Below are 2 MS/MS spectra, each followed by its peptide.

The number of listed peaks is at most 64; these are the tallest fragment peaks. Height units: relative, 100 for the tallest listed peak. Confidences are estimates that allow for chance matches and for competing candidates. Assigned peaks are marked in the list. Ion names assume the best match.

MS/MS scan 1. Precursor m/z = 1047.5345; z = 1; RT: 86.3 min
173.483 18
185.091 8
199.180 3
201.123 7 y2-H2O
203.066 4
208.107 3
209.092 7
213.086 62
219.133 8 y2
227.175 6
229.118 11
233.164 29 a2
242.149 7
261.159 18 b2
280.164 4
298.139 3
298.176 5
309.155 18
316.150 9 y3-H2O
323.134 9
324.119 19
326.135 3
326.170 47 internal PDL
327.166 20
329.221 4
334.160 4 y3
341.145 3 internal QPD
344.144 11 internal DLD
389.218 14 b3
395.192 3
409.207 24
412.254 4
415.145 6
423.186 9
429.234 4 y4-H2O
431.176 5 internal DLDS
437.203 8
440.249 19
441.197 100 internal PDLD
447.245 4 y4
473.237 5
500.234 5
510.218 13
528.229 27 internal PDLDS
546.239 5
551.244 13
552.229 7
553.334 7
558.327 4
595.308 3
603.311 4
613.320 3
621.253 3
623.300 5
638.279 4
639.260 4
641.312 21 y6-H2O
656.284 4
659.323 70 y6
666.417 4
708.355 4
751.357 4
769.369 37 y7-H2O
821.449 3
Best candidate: FLQPDLDSL, probability 0.99
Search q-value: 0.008

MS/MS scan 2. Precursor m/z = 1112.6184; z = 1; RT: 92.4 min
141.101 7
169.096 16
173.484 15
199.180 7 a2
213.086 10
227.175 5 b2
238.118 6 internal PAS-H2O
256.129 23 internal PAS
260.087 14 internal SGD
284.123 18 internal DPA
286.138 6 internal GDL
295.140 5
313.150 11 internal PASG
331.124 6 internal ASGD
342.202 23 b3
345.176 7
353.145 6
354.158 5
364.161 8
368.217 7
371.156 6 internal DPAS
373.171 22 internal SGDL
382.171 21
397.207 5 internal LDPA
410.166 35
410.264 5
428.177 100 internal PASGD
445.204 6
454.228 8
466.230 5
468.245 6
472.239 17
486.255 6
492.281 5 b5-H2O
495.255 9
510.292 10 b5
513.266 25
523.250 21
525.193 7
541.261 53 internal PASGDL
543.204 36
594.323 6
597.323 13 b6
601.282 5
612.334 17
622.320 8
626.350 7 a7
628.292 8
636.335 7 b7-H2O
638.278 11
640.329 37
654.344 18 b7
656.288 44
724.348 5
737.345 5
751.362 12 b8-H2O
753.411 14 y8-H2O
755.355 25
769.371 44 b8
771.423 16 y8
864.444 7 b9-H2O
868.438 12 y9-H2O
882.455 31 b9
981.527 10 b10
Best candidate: LLDPASGDLVI, probability 0.99
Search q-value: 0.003

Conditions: The sample is from Homo sapiens. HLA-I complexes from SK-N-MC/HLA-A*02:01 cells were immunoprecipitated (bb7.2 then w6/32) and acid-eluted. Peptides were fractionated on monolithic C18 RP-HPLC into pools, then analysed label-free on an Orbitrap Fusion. Data were acquired on peptides that had not been treated with a protease. Data acquired on Orbitrap Fusion.